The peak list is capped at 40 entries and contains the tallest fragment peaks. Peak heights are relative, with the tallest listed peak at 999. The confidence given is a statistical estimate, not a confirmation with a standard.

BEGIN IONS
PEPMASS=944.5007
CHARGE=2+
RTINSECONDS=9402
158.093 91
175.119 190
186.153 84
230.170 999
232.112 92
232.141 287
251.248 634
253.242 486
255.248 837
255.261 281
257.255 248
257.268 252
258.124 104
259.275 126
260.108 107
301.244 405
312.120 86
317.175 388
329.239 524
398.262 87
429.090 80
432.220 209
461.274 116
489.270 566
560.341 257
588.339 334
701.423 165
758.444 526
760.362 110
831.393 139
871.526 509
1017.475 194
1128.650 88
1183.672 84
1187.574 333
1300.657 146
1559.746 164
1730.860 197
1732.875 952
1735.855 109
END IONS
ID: (tmt)-VC(cam)VLGLWAAQEAEGR
Certainty: 0.99
Modifications: a TMT 6/10/11-plex tag on the N-terminus and carbamidomethylation on C2
Calculated mass: 1886.9876 Da
Matched intensity: 57%
Bond coverage: 11 of 14
Measured neutral mass: 1886.987 Da
Order taken from the database: A9-E11, A12-E13
Assigned peaks:
mz,ion
175.119,y1
232.141,y2
432.220,y4
760.362,y7
831.393,y8
1017.475,y9
1187.574,y11
1300.657,y12
1559.746,y14
329.239,b1
489.270,b2
588.339,b3
701.423,b4
758.444,b5
871.526,b6
1128.650,b8
158.093,y1-NH3
301.244,a1
461.274,a2
560.341,a3
232.112,internal-C(cam)V-CO
258.124,internal-WA
260.108,internal-C(cam)V
230.170,whole tag

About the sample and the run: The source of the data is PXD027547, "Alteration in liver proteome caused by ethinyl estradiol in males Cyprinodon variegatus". Origin (species): Cyprinodon variegatus. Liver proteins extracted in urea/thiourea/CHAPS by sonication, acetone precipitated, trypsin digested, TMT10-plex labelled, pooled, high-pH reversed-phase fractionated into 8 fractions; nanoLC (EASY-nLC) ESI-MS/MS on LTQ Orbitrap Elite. Recorded for this sample: run type: fraction series; material: liver; sex: male; TMT mix: 5 ethinyl estradiol 100 ng/L pools and 5 solvent control (DMSO) pools; time: 7 days exposure. Digestion of the proteins employed trypsin. The instrument in this experiment was LTQ Orbitrap Elite.